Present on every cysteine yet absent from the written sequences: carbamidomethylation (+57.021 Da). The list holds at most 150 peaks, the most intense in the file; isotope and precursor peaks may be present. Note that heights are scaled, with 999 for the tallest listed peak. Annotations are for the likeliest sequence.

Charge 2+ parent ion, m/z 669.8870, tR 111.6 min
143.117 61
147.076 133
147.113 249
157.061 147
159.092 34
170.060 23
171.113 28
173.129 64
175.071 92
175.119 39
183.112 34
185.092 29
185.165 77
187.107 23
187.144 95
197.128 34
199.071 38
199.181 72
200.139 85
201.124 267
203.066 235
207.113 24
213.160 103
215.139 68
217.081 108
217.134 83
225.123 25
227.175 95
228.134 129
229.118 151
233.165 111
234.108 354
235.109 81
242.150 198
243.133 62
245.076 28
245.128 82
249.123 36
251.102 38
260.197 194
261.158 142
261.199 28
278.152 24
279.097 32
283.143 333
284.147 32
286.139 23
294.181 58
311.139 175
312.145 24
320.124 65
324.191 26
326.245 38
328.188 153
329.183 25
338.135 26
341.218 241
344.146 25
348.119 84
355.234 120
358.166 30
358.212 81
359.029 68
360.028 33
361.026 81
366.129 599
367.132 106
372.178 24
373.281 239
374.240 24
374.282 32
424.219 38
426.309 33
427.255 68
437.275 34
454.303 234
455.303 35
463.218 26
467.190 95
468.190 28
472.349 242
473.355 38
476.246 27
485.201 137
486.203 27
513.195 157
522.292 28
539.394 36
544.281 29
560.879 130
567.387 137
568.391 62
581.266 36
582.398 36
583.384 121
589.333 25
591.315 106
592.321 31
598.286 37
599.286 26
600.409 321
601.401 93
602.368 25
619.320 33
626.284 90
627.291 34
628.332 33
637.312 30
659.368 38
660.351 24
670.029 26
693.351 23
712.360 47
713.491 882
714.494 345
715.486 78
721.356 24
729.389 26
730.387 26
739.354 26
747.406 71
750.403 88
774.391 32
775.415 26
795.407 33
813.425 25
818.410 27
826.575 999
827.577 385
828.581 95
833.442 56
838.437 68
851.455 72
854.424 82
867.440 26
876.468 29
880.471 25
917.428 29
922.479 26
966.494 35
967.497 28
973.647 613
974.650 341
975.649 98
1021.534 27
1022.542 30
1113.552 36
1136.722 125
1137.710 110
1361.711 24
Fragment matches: y7 = 826.575, y6 = 713.491, y8 = 973.647, b3 = 366.129, y7 M+1 = 827.577, y6 M+1 = 714.494, y8 M+1 = 974.650, internal YF-CO = 283.143, y5 = 600.409, y1 = 147.113, y4 = 472.349, internal LQV = 341.218, y3 = 373.281, b2 = 203.066, internal LLQV = 454.303, internal LQ = 242.150, y2 = 260.197, internal YF = 311.139, b4 = 513.195, internal FL = 261.158, a4 = 485.201, internal QV = 228.134, y5-NH3 = 583.384, internal LLQ = 355.234, internal FL-CO = 233.165, b3 M+1 = 367.132, internal VL = 213.160, y8 M+2 = 975.649, y7 M+2 = 828.581, internal LL = 227.175, a2 = 175.071, b5 = 626.284, internal QV-CO = 200.139, b3-H2O = 348.119, internal VL-CO = 185.165, internal LL-CO = 199.181, internal VLL = 326.245, internal DY-CO = 251.102, y4 M+1 = 473.355, a5 = 598.286, b8 = 966.494, internal LLQV M+1 = 455.303, b5 M+1 = 627.291, internal DY = 279.097, y3 M+1 = 374.282, internal YF-CO M+1 = 284.147, b8 M+1 = 967.497, y2 M+1 = 261.199, a4 M+1 = 486.203, a3 = 338.135, a5 M+1 = 599.286, internal YF M+1 = 312.145, b6-H2O = 721.356
Candidate: SDYFLLQVLLK
Reliability: 99%
Modified residues: none
Share of listed intensity explained: 63%
Measured neutral mass: 1337.759 Da
Residues the ladder does not order: S1-D2

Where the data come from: Species of origin: Homo sapiens. Sample details: strain: NB4; material: cells; medium: RPMI-1640; method: label-free nanoLC-MS/MS, Q Exactive, Top10 HCD. These are HCD spectra.